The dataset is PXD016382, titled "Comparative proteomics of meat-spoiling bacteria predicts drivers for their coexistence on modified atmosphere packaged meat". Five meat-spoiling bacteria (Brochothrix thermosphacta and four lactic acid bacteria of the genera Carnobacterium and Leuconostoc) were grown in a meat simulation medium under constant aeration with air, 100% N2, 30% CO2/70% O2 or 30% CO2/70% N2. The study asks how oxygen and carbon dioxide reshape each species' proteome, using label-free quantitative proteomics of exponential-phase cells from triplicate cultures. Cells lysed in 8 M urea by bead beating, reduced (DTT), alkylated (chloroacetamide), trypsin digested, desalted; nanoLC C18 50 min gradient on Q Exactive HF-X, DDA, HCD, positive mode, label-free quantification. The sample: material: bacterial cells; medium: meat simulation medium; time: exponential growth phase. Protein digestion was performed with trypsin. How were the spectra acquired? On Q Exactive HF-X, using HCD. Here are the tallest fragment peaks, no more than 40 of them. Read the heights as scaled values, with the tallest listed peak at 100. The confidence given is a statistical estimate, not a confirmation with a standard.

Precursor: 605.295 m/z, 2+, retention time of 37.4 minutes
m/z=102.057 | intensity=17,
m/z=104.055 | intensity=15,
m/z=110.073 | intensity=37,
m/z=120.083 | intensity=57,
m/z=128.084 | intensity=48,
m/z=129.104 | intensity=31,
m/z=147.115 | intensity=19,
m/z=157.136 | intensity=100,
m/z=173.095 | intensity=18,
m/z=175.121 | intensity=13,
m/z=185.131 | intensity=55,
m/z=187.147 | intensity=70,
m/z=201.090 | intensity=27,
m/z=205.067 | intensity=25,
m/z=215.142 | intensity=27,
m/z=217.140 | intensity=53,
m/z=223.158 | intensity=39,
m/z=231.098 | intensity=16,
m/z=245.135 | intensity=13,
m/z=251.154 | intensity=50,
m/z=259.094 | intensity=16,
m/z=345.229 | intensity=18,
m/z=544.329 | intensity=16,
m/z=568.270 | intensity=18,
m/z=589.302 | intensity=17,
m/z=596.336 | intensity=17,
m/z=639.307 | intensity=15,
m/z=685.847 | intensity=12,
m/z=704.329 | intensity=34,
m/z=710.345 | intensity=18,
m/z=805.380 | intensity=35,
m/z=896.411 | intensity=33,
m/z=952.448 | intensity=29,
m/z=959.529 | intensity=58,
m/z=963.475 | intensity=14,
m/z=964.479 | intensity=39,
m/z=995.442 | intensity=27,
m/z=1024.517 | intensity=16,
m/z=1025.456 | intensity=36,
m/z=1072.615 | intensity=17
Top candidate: ALEGEAAYEEK
Chance of being right: 99%
Molecular formula: C52H80N12O21
Bond coverage: 7 of 10
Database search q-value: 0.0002
Stretches of unproven order: A1-L2, G4-E5
Ions assigned:
147.115 y(1)
568.270 y(4)
639.307 y(5)
710.345 y(6)
896.411 y(8)
1025.456 y(9)
185.131 b(2)
805.380 b(8)
129.104 y(1)-H2O
157.136 a(2)
102.057 imm(E)
Likely also present: EEFTDEDGIR/2 at m/z 605.77, with y(1) 175.121, b(2) 259.094, y(3) 345.229, y(5) 589.302, y(6) 704.329, y(8) 952.448